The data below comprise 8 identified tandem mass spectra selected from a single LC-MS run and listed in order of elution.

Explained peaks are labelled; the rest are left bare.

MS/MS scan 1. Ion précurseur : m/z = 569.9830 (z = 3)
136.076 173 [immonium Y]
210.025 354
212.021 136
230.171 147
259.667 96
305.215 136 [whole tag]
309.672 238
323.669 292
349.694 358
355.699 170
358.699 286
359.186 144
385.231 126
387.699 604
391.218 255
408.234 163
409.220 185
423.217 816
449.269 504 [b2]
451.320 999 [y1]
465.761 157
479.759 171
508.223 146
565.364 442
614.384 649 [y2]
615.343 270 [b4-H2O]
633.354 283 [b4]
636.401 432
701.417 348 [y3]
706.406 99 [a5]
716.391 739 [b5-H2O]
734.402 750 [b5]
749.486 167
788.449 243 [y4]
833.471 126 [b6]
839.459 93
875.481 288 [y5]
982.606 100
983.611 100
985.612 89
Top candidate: (+304.21)-GSPSTVSSSYK(+304.21)
Posterior probability: 0.90
Modified residues: a TMTpro tag on the N-terminus and a TMTpro tag on K11; Precursor mass error: -3.8 ppm; Explained intensity: 47%; Bonds covered: 8 of 10; Source protein: Neurofilament medium polypeptide (Nefm, P08553); Organism: Mus musculus; Measured neutral mass: 1706.927 Da; Order taken from the database: G1-S2, P3-S4

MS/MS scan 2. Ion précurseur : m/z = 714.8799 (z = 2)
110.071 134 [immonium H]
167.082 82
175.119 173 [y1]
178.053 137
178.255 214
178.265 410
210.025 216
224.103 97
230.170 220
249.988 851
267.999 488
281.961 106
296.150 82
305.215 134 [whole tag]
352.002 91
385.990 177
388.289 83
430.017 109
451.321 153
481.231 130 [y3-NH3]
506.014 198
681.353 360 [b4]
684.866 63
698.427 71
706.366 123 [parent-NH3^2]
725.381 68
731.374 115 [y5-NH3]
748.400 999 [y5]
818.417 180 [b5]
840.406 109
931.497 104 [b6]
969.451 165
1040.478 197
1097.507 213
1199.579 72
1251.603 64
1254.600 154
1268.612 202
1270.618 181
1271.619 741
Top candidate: (+304.21)-GFGDHIHWR
Posterior probability: 0.99
Modified residues: a TMTpro tag on the N-terminus; Precursor mass error: +4.9 ppm; Explained intensity: 29%; Bonds covered: 4 of 8; Source protein: Thioredoxin domain-containing protein 12 (Txndc12, Q9CQU0); Organism: Mus musculus; Measured neutral mass: 1427.745 Da; Order taken from the database: G1-D4, H7-W8

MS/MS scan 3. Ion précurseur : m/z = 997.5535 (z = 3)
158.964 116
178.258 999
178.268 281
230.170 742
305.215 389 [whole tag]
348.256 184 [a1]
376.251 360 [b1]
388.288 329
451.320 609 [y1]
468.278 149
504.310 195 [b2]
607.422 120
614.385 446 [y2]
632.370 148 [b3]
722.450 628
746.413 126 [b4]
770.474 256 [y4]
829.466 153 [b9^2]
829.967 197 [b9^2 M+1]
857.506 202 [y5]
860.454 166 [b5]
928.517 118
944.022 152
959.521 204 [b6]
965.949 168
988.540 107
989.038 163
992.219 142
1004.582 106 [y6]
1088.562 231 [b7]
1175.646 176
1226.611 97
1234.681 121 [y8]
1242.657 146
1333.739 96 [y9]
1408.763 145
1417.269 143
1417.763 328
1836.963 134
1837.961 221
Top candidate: (+304.21)-AQQNNVEHK(+304.21)VETFSGVYK(+304.21)
Posterior probability: 0.99
Modified residues: a TMTpro tag on the N-terminus, a TMTpro tag on K9 and a TMTpro tag on K18; Precursor mass error: -1.9 ppm; Explained intensity: 43%; Bonds covered: 14 of 17; Source protein: Small ribosomal subunit protein eS7 (Rps7, P62082); Organism: Mus musculus; Measured neutral mass: 2989.639 Da; Order taken from the database: H8-K9, E11-T12, G15-V16

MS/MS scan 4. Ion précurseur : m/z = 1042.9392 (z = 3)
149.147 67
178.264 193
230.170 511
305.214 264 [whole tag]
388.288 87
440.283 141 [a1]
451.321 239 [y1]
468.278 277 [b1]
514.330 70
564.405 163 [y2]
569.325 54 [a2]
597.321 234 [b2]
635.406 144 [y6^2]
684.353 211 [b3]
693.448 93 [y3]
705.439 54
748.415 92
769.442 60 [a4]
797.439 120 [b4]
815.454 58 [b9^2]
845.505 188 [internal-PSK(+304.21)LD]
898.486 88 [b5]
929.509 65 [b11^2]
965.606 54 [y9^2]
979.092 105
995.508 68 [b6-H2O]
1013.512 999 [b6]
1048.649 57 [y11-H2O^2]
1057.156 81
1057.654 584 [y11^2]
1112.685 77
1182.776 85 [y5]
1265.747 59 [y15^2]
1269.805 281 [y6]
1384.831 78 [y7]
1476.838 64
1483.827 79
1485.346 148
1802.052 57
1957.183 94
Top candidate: (+304.21)-YESLTDPSK(+304.21)LDSGK(+304.21)ELK(+304.21)
Posterior probability: 0.99
Modified residues: a TMTpro tag on the N-terminus, a TMTpro tag on K9, a TMTpro tag on K14 and a TMTpro tag on K17; Precursor mass error: -0.3 ppm; Explained intensity: 72%; Bonds covered: 14 of 16; Source protein: Heat shock protein HSP 90-beta (Hsp90ab1, P11499); Organism: Mus musculus; Measured neutral mass: 3125.796 Da; Order taken from the database: P7-S8, G13-K14

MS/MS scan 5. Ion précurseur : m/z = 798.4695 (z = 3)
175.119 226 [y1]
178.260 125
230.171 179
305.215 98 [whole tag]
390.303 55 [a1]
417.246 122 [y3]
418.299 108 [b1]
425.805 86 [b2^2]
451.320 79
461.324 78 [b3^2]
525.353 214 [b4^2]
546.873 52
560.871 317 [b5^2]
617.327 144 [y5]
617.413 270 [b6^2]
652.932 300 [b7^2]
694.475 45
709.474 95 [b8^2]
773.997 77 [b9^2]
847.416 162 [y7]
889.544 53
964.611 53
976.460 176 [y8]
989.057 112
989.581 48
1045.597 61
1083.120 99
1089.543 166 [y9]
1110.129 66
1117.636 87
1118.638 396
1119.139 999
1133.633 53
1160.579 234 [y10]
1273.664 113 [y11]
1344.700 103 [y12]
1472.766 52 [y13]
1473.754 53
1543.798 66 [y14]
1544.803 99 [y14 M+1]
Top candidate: (+304.21)-LK(+304.21)AQALAIETEAELER
Posterior probability: 0.99
Modified residues: a TMTpro tag on the N-terminus and a TMTpro tag on K2; Precursor mass error: +1.8 ppm; Explained intensity: 57%; Bonds covered: 12 of 15; Source protein: Major vault protein (Mvp, Q9EQK5); Organism: Mus musculus; Measured neutral mass: 2392.387 Da; Order taken from the database: T10-E11, A12-E13, L14-E15

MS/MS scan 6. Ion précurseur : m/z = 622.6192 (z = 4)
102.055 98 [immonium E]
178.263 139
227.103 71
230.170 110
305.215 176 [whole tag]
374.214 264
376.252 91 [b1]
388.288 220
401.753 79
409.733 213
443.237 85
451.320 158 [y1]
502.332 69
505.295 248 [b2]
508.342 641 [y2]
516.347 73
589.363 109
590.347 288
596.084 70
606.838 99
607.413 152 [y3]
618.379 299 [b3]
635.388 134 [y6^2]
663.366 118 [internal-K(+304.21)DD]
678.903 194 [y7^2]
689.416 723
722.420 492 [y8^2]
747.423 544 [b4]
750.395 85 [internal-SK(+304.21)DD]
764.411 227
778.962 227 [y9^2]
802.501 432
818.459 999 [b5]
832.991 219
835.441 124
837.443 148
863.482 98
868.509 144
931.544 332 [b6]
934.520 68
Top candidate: (+304.21)-AELEALLSSK(+304.21)DDVGK(+304.21)
Posterior probability: 0.99
Modified residues: a TMTpro tag on the N-terminus, a TMTpro tag on K10 and a TMTpro tag on K15; Precursor mass error: +2.5 ppm; Explained intensity: 55%; Bonds covered: 12 of 14; Source protein: Myosin-14 (Myh14, Q6URW6); Organism: Mus musculus; Measured neutral mass: 2486.448 Da; Order taken from the database: K10-D12

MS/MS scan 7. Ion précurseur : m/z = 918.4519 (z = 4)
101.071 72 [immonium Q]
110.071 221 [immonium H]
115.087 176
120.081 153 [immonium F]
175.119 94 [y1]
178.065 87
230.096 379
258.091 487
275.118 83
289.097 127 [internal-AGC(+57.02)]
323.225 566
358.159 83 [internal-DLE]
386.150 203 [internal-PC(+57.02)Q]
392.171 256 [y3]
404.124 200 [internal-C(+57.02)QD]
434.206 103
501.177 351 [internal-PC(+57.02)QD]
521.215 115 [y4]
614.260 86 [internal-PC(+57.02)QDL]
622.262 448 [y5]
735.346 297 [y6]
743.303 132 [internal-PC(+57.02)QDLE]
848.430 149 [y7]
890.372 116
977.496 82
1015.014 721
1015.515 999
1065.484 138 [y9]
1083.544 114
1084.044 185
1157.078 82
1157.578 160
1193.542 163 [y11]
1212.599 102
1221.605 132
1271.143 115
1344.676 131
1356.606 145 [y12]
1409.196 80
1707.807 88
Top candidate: (+304.21)-AGLPC(+57.02)QDLEFVQFHPTGIYGAGC(+57.02)LITEGC(+57.02)R
Posterior probability: 0.90
Modified residues: a TMTpro tag on the N-terminus, carbamidomethylation on C5, carbamidomethylation on C23 and carbamidomethylation on C29; Precursor mass error: +2.2 ppm; Explained intensity: 41%; Bonds covered: 9 of 29; Source protein: Succinate dehydrogenase [ubiquinone] flavoprotein subunit, mitochondrial (Sdha, Q8K2B3); Organism: Mus musculus; Measured neutral mass: 3669.778 Da; Order taken from the database: A1-I18, G20-A21, G22-C23, G28-C29

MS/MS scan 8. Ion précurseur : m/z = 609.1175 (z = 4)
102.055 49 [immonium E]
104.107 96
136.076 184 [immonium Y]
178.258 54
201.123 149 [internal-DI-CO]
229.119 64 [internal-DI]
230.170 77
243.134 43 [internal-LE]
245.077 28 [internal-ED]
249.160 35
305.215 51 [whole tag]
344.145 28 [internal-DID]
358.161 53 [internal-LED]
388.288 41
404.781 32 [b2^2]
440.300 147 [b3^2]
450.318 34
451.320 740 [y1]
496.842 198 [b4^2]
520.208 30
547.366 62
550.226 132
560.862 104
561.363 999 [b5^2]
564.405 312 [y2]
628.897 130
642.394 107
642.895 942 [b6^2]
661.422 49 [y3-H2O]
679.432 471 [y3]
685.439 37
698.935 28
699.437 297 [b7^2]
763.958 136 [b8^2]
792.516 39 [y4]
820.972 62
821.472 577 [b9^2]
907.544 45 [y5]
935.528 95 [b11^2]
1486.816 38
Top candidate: (+304.21)-K(+304.21)AALEYLEDIDLK(+304.21)
Posterior probability: 0.99
Modified residues: a TMTpro tag on the N-terminus, a TMTpro tag on K1 and a TMTpro tag on K13; Precursor mass error: +2.5 ppm; Explained intensity: 84%; Bonds covered: 11 of 12; Source protein: Peroxiredoxin-like 2A (Prxl2a, Q9CYH2); Organism: Mus musculus; Measured neutral mass: 2432.441 Da; Order taken from the database: K1-A2

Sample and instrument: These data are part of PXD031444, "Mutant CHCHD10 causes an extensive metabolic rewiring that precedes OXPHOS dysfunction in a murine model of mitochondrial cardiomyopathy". Sample species: Mus musculus. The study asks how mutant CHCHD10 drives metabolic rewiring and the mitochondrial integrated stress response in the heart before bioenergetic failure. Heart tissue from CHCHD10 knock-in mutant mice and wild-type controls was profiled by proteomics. Recorded for this sample: material: heart. The digest was prepared with trypsin. Run on Orbitrap Fusion Lumos, fragmented with HCD.